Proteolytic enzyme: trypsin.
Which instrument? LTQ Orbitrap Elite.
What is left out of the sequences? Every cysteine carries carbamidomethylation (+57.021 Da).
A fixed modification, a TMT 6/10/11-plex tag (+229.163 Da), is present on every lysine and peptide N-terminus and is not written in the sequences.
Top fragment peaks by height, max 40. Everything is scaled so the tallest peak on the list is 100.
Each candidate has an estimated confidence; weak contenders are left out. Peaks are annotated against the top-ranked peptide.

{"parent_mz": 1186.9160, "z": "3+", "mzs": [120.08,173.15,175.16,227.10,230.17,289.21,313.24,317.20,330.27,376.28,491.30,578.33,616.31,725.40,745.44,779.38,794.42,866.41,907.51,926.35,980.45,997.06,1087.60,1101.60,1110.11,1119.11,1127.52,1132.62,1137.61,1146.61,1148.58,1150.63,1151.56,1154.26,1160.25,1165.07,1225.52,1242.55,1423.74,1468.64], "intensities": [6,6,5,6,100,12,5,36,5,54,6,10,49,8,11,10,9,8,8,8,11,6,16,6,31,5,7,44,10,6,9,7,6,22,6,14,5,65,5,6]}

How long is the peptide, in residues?
Residue count: 24.

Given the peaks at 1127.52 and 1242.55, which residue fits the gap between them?
Gap 115.03: aspartate (D), residue mass 115.03.

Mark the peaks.
120.08 = F immonium; 227.10 = internal-PE; 230.17 = whole tag; 289.21 = a1; 317.20 = b1; 376.28 = y1; 491.30 = y2; 578.33 = y3; 616.31 = b4; 725.40 = y4; 745.44 = y9-H3PO4++; 779.38 = b5; 794.42 = y9++; 866.41 = b6; 907.51 = y6-H3PO4; 980.45 = b7; 997.06 = y13-H3PO4++; 1110.11 = y15-H3PO4++; 1127.52 = b8; 1132.62 = y8-H3PO4; 1154.26 = parent-H3PO4+++; 1165.07 = b16++; 1225.52 = b9-NH3; 1242.55 = b9; 1468.64 = b11

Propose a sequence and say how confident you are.
SPSDYSNFDPEFLNEKPQLS(ph)FSDK
Conf.: 99%